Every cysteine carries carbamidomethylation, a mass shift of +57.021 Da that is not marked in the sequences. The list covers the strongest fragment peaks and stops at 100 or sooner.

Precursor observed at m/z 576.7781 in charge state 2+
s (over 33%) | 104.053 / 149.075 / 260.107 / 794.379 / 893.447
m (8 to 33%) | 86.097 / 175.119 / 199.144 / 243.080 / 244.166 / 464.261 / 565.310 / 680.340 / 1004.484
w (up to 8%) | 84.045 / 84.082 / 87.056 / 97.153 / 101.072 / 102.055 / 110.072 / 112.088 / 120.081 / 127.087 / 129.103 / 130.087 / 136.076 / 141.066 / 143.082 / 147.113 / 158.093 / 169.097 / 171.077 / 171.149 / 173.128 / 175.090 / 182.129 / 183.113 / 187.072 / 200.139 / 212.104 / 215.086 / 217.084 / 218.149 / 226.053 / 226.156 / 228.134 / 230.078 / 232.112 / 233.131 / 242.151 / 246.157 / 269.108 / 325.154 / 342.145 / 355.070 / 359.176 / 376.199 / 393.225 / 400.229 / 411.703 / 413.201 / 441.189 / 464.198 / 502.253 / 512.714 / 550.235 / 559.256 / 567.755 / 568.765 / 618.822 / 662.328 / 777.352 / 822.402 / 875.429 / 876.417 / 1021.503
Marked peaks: 175.119 y1, 246.157 y2, 393.225 y3, 464.261 y4, 565.310 y5, 680.340 y6, 794.379 y7, 893.447 y8, 1021.503 y9, 260.107 b2, 359.176 b3, 158.093 y1-NH3, 376.199 y3-NH3, 662.328 y6-H2O, 777.352 y7-NH3, 876.417 y8-NH3, 1004.484 y9-NH3, 502.253 y9-H2O²⁺, 243.080 b2-NH3, 342.145 b3-NH3, 232.112 a2, 200.139 int(QV-CO), 217.084 int(DT), 228.134 int(QV), 230.078 int(ND), 84.045 imm Q-NH3, 87.056 imm N, 101.072 imm Q, 104.053 imm M, 112.088 imm R-NH3, 120.081 imm F
Proposed sequence: MQVNDTAFAR
Confidence: 99%
PTMs: none
Precursor error: +2.0 ppm
Share of listed intensity explained: 71%
Cleavages seen: 9 of 9
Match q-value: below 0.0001
Observed mass: 1151.542 Da
Order not shown by the fragments: none

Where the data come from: Sample source (organism): Paracoccus denitrificans PD1222. Experimental condition: strain: PD1222; material: cells; time: mid-exponential phase; extract: SDS lysate, tryptic peptides (SP3). Digestion: trypsin. Spectrometer: Q Exactive.